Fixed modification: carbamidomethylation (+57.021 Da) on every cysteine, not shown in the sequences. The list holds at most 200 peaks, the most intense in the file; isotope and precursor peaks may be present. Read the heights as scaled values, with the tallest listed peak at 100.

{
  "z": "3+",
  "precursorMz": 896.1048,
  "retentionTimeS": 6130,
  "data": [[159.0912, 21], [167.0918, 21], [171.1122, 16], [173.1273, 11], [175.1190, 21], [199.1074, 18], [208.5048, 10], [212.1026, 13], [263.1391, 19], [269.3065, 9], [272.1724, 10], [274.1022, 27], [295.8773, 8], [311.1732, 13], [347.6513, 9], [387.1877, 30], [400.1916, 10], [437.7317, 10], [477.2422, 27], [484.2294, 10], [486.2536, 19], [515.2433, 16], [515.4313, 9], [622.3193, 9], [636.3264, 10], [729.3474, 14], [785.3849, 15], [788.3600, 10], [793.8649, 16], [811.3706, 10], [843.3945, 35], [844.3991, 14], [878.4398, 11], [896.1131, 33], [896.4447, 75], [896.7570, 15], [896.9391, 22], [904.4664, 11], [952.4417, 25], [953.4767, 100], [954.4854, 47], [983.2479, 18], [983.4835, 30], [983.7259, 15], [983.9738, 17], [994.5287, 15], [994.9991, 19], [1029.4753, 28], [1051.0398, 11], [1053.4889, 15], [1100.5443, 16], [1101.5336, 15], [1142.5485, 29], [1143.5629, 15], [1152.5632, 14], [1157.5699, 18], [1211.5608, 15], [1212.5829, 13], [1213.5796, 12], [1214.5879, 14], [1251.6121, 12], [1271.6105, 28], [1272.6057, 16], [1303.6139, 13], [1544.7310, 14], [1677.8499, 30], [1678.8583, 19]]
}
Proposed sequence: RGADSLENWLCINGFPATSIHGDR (prob. 90%)
Chemical formula: C115H176N36O37S
Calculated monoisotopic mass: 2685.2718 Da
Mass error: +7.7 ppm
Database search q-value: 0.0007
Order taken from the database: R1-D4, S5-E7, C11-I12, P16-A17, T18-I20, H21-D23
Peak identities: 953.48 y9, 954.49 y9 13C, 843.39 b8, 387.19 internal ADSL, 1142.55 b10, 1271.61 y12, 1029.48 b9, 274.10 internal ADS, 477.24 y9²⁺, 159.09 immonium W, 175.12 y1, 1157.57 y11, 1272.61 y12 13C, 1100.54 y10, 515.24 b9²⁺, 793.86 b14²⁺, 785.38 y7, 844.40 b8 13C, 729.35 b7, 1544.73 y14, 484.23 y4, 400.19 b4

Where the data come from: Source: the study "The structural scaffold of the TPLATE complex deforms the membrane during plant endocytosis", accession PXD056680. The sample under study is from Arabidopsis thaliana. Digest: trypsin.